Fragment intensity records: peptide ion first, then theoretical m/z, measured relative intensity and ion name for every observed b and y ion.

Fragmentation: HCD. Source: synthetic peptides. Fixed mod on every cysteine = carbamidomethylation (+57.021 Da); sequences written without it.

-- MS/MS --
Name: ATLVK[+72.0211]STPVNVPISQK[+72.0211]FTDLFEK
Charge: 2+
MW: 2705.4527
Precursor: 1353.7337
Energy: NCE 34
m/z	relative abundance	annotation
147.113	81	y1
173.092	32	b2
276.155	63	y2
286.176	370	b3
385.245	336	b4
423.224	146	y3
536.308	129	y4
585.361	208	b5
651.335	101	y5
752.383	172	y6
899.451	201	y7
1099.567	177	y8
1182.673	67	b11
1227.626	98	y9
1314.658	318	y10
1524.794	999	y12
1623.863	60	y13
1737.906	118	y14
1934.027	190	y16

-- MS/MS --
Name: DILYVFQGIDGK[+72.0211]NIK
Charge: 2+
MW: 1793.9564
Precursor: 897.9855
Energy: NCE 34
m/z	relative abundance	annotation
147.113	73	y1
229.118	132	b2
260.197	8	y2
342.202	133	b3
374.240	22	y3
505.266	18	b4
522.788	15	y9(2+)
631.377	43	y5
711.369	60	b12(2+)
746.404	29	y6
840.472	27	y14(2+)
879.461	172	b7
916.510	71	y8
936.483	28	b8
1044.568	999	y9
1191.637	102	y10
1221.615	42	b11
1290.705	32	y11

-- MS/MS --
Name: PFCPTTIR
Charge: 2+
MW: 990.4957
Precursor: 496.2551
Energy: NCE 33
m/z	relative abundance	annotation
175.119	242	y1
245.128	390	b2
288.203	48	y2
294.179	42	y5(2+)
374.195	44	y6(2+)
389.251	44	y3
405.159	148	b3
490.298	60	y4
587.351	999	y5
747.382	903	y6
894.450	506	y7

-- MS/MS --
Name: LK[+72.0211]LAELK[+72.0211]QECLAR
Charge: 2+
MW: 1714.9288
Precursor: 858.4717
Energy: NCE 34
m/z	relative abundance	annotation
175.119	200	y1
246.156	101	y2
314.207	999	b2
359.240	61	y3
427.292	336	b3
498.329	64	b4
609.811	15	y9(2+)
627.371	70	b5
740.455	16	b6

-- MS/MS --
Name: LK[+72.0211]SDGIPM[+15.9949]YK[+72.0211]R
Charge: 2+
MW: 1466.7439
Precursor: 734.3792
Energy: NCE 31
m/z	relative abundance	annotation
175.119	881	y1
287.148	8	b5(2+)
314.207	455	b2
375.235	645	y2
391.697	78	y5(2+)
401.239	233	b3
516.266	52	b4
538.298	120	y3
547.265	6	b9(2+)
573.288	142	b5
685.334	39	y4
686.372	142	b6
782.387	999	y5
952.492	199	y7
1067.519	126	y8
1154.551	709	y9
1354.667	18	y10

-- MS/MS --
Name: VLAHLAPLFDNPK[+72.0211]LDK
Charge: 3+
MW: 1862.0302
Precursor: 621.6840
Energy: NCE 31
m/z	relative abundance	annotation
147.113	371	y1
213.160	133	b2
262.140	165	y2
267.674	23	b5(2+)
284.197	102	b3
303.192	158	b6(2+)
336.700	222	y5(2+)
351.719	369	b7(2+)
375.224	205	y3
393.721	13	y6(2+)
408.261	70	b8(2+)
421.256	153	b4
481.795	12	b9(2+)
524.769	18	y8(2+)
534.340	271	b5
575.340	66	y4
605.377	999	b6
629.838	27	y10(2+)
672.393	774	y5
702.430	108	b7
786.436	381	y6
801.456	12	b14(2+)
815.514	479	b8
858.970	6	b15(2+)
901.463	410	y7
962.582	16	b9
1048.531	201	y8
1077.609	71	b10
1161.615	8	y9
1191.652	75	b11
1258.668	29	y10
1288.705	11	b12
1329.705	4	y11
1442.789	12	y12

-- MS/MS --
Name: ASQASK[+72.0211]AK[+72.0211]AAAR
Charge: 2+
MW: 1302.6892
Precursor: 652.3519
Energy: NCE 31
m/z	relative abundance	annotation
159.076	196	b2
175.119	663	y1
246.156	204	y2
287.135	326	b3
317.193	138	y3
358.172	218	b4
388.230	460	y4
430.253	161	y7(2+)
473.769	51	y8(2+)
494.259	43	b9(2+)
509.288	92	y9(2+)
573.317	24	y10(2+)
588.346	687	y5
616.833	93	y11(2+)
645.320	33	b6
659.383	741	y6
716.357	70	b7
859.500	343	y7
946.532	999	y8
987.511	43	b9
1017.569	519	y9
1145.627	28	y10

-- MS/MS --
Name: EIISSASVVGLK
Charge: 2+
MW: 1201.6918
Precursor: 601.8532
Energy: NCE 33
m/z	relative abundance	annotation
147.113	77	y1
243.134	368	b2
260.197	41	y2
317.218	218	y3
356.218	29	b3
416.287	219	y4
443.250	6	b4
515.355	45	y5
602.387	190	y6
673.424	193	y7
760.456	369	y8
787.420	10	b8
847.488	999	y9
960.572	532	y10

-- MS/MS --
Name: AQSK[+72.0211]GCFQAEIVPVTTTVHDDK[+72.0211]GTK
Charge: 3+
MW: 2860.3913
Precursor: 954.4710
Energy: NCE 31
m/z	relative abundance	annotation
147.113	176	y1
200.103	596	b2
244.129	86	b4(2+)
253.153	11	y4(2+)
287.135	163	b3
305.182	120	y3
436.709	48	y7(2+)
486.243	57	y8(2+)
487.251	112	b4
505.298	227	y4
536.767	66	y9(2+)
544.273	103	b5
587.291	81	y10(2+)
620.325	117	y5
637.815	275	y11(2+)
735.352	86	y6
735.875	947	y13(2+)
785.410	142	y14(2+)
841.952	104	y15(2+)
872.411	506	y7
895.443	6	b16(2+)
906.473	136	y16(2+)
941.991	72	y17(2+)
971.479	179	y8
1072.527	129	y9
1173.575	106	y10
1179.057	26	b21(2+)
1274.622	149	y11
1279.116	17	b22(2+)
1292.594	11	b11
1373.691	59	y12
1391.662	10	b12
1470.743	999	y13
1569.812	104	y14
1682.896	116	y15
1811.938	22	y16
1882.976	26	y17

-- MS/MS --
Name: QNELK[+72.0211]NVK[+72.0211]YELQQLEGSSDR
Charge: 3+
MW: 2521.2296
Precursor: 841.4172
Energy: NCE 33
m/z	relative abundance	annotation
175.119	771	y1
372.151	153	b3
377.178	226	y3
464.210	284	y4
485.235	100	b4
521.231	999	y5
650.274	903	y6
685.352	151	b5
763.358	760	y7
799.394	119	b6
880.447	182	b13(2+)
891.417	673	y8
898.463	277	b7
1019.475	699	y9
1098.579	230	b8
1132.559	454	y10
1261.602	235	y11
1424.665	342	y12